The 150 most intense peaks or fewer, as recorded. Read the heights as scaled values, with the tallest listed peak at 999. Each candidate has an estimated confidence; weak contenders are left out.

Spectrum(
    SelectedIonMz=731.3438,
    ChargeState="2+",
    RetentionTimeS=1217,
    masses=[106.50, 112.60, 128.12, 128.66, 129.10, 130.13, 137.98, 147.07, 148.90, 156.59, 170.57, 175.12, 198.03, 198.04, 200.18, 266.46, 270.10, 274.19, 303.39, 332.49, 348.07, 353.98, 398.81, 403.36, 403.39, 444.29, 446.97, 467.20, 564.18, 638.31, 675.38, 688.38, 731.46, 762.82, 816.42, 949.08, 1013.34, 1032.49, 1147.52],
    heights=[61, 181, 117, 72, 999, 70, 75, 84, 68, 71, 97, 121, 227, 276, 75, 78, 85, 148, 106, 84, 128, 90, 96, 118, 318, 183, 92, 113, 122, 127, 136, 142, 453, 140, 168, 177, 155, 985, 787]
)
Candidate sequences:
* GEKDSEENEAVVR, very strong
Modified residues: none | Chemical formula: C58H96N18O26 | Calculated monoisotopic mass: 1460.6743 Da | Intensity explained: 33% | Protein match: Serine/threonine kinase (A0A3Q0KQ72) | Position in protein: 152-164
Fragment annotation:
175.12	y1
274.19	y2
444.29	y4
638.31	y11²⁺
816.42	y7
1032.49	y9
1147.52	y10

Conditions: The sample material stems from Schistosoma mansoni. The sample: material: esophageal fragment of adult worm; time: adult, 45 days after mouse infection. Proteolysis: trypsin. Acquisition instrument: Q Exactive HF.